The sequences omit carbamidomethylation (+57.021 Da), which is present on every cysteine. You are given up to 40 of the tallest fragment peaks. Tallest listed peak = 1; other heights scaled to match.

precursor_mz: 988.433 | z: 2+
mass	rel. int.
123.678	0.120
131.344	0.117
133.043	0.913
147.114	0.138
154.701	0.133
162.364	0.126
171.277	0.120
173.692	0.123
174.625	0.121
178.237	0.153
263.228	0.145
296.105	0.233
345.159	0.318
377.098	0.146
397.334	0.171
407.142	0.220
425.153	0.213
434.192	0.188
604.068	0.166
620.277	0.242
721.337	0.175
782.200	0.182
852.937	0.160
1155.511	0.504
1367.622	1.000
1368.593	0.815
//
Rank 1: ALCYTPDGETFTSVGDDK (confidence 0.90)
PTMs: only the fixed ones; Chemical formula: C84H126N20O33S; Calculated mass: 1974.8517 Da; Species: Trichoplusia ni; Residues the ladder does not order: A1-C3, Y4-T5, P6-D7, G8-F11, S13-V14, G15-D17
Explained peaks: {"y1": 147.114, "y4": 434.192, "y6": 620.277, "y7": 721.337, "y11": 1155.511, "y13": 1367.622, "b3": 345.159, "int. CYT-H2O": 407.142, "int. CYT": 425.153, "imm(C(cam))": 133.043}

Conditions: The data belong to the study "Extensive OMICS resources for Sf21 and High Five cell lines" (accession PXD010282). Species listed for the study: Spodoptera frugiperda and Trichoplusia ni. Sample conditions: strain: High Five; material: cells; extract: tryptic peptides, high pH reversed-phase prefractionated; method: MaxQuant Andromeda peak list, HCD FTMS. The digesting enzyme was trypsin. Peaks come from MaxQuant's processed lists, in which most multiply charged fragments are given as 1+.